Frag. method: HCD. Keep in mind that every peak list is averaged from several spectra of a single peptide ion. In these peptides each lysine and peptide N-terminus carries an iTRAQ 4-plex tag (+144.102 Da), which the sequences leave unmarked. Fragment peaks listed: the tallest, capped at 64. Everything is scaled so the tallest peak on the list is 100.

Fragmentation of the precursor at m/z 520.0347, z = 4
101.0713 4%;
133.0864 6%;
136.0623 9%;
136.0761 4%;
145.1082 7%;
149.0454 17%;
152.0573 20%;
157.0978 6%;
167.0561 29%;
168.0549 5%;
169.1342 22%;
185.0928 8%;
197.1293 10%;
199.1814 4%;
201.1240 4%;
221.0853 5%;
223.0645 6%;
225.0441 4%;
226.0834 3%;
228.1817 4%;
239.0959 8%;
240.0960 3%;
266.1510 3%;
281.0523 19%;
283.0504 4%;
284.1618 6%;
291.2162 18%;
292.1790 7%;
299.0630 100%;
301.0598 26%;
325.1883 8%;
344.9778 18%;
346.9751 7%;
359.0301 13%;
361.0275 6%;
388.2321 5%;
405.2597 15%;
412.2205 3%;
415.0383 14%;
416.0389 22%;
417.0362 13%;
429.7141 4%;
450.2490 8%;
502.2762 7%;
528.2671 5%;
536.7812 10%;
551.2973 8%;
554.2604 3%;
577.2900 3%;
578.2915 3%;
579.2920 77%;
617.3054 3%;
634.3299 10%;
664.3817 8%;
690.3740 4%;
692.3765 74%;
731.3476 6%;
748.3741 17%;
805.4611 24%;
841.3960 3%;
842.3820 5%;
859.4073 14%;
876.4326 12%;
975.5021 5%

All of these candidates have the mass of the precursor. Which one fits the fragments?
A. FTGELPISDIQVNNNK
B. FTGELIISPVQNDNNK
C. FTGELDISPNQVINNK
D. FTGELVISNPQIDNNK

Option B.

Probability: 99%
Fragment annotation:
immonium Q: 101.07
tag ion: 145.11
internal SPV-H2O: 266.15
internal SPV: 284.16
y1: 291.22
b1: 292.18
internal PVQ: 325.19
y2-NH3: 388.23
y2: 405.26
internal SPVQ: 412.22
y6-H2O++: 429.71
b3: 450.25
y3-NH3: 502.28
y8-NH3++: 528.27
y8++: 536.78
a4: 551.30
internal PVQND: 554.26
b4: 579.29
y4-NH3: 617.31
y4: 634.33
a5: 664.38
b5: 692.38
y5-NH3: 731.35
y5: 748.37
b6: 805.46
y6-NH3: 859.41
y6: 876.43
y7: 975.50